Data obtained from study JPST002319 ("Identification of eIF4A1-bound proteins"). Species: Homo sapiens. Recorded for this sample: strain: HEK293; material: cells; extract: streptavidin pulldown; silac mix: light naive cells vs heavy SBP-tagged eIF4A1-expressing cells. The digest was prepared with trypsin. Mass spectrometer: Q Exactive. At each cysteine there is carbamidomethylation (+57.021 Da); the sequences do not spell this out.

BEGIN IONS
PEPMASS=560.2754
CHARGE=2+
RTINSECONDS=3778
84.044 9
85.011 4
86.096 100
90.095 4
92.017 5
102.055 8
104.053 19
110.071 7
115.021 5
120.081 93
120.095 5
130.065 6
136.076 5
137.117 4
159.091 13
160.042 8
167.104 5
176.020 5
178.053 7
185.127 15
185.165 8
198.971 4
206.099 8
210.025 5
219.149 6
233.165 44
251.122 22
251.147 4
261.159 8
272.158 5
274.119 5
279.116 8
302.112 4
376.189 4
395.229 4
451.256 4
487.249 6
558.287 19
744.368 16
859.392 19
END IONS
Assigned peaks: y1 185.127; y2 272.158; y4 487.249; y5 558.287; y6 744.368; y7 859.392; b2 261.159; b3 376.189; a2 233.165; int(DW-28) 274.119; int(DW) 302.112; immonium L/I 86.096; immonium F 120.081; immonium W 159.091
Rank 1: LFDWANTSR(+10), very strong, 99%
Modified residues: a heavy SILAC label on R9
Formula: C44[13C]6H72N10[15N]4O15
Theoretical neutral mass: 1118.5384 Da
Explained intensity: 66%
Backbone bonds with an ion: 6 of 8
Precursor neutral mass: 1118.536 Da